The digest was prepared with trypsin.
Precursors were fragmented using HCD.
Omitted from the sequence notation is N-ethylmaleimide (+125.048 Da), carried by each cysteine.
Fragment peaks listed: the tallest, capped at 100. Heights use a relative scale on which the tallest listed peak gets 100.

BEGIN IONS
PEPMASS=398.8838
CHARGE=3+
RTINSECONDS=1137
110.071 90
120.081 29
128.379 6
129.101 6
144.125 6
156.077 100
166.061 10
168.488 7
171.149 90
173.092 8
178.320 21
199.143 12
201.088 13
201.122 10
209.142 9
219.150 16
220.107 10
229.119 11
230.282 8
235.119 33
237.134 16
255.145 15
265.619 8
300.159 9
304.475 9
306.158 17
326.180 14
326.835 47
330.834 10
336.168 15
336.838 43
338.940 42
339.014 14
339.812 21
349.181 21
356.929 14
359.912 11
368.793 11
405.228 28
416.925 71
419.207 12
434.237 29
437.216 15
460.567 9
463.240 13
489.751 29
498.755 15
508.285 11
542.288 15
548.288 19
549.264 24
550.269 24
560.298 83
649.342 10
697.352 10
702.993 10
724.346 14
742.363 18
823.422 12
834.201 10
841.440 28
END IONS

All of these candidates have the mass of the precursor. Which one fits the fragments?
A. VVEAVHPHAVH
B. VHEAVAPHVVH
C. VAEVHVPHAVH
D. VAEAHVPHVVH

A, which is VVEAVHPHAVH.

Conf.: 99%
Peak assignments: 110.071 immonium H, 156.077 y1, 171.149 a2, 173.092 internal-EA-CO, 199.143 b2, 201.088 internal-EA, 201.122 internal-VE-CO, 229.119 internal-VE, 235.119 internal-HP, 237.134 y2-H2O, 255.145 y2, 306.158 internal-PHA, 326.180 y3, 349.181 y6^2+, 405.228 internal-AVHP, 434.237 y8^2+, 437.216 internal-EAVH, 463.240 y4, 489.751 y9-H2O^2+, 498.755 y9^2+, 548.288 y10^2+, 560.298 y5, 697.352 y6